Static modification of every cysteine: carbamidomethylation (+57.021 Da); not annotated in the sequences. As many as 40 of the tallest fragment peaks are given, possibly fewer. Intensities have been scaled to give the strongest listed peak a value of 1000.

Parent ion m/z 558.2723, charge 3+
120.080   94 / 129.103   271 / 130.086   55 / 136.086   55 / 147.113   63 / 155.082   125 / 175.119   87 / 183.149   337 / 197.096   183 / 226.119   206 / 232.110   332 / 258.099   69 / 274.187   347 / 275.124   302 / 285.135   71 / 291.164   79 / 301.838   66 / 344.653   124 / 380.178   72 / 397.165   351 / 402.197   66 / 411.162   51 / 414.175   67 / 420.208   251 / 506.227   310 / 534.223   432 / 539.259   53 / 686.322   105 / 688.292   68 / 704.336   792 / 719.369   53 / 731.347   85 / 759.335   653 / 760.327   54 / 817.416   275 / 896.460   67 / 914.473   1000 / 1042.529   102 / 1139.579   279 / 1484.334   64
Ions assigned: 120.080 immonium F, 129.103 y1-18, 130.086 y1-17, 147.113 y1, 155.082 internal PG, 226.119 internal PGA, 232.110 a2, 275.124 internal HH, 285.135 internal FH, 291.164 y3, 344.653 b6^2, 397.165 b3, 402.197 y4-18, 411.162 internal HEGS, 414.175 internal FHE, 420.208 y4, 506.227 a4, 534.223 b4, 539.259 y5-18, 686.322 y6-18, 688.292 b6, 704.336 y6, 759.335 b7, 817.416 y7, 896.460 y8-18, 914.473 y8, 1042.529 y10, 1139.579 y11
Ranking:
* CVHHPGAPIFHEGSK [0.99]
Elemental formula: C74H109N23O20S
Monoisotopic mass: 1671.7940 Da
Precursor mass error: +0.6 ppm
Share of listed intensity explained: 82%
From protein: Diploid state maintenance protein chpA (SMACR_02818, A0A8S8ZYZ9)
Precursor neutral mass: 1671.795 Da

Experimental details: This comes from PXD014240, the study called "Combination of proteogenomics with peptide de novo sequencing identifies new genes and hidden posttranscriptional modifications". The sample comes from Sordaria macrospora. Recorded for this sample: strain: R19027 (wild type); genotype: wild type; genome: PRJNA391581; material: mycelium; time: 7 days; medium: BMM liquid medium; method: trypsin digestion, pH 8. Protease for the digest: trypsin.